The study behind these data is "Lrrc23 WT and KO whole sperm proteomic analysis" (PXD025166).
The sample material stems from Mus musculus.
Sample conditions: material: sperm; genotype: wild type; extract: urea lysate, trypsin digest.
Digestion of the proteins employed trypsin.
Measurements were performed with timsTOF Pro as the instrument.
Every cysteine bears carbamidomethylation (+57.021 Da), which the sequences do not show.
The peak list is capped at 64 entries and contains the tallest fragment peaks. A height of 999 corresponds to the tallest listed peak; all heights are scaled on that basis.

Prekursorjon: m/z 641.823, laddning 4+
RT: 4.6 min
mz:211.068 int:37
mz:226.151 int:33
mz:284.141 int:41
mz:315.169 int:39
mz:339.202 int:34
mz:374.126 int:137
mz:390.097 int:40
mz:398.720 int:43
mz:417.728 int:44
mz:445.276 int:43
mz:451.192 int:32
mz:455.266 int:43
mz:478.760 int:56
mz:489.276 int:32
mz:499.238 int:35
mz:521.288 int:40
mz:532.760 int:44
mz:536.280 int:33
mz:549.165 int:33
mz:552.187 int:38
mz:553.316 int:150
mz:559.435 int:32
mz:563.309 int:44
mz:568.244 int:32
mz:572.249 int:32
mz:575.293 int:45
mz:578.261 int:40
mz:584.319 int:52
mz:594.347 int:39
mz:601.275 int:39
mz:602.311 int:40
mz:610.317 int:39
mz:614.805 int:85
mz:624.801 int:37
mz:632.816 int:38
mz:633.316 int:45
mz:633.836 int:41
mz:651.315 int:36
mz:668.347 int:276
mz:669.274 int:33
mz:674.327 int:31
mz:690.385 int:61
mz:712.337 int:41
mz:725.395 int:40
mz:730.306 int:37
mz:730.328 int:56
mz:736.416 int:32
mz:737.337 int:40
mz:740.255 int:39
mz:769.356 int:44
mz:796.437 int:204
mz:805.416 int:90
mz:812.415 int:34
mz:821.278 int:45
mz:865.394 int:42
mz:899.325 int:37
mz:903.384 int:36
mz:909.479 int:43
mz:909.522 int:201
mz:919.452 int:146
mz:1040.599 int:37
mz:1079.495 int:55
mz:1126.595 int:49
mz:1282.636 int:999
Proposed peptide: no reliable match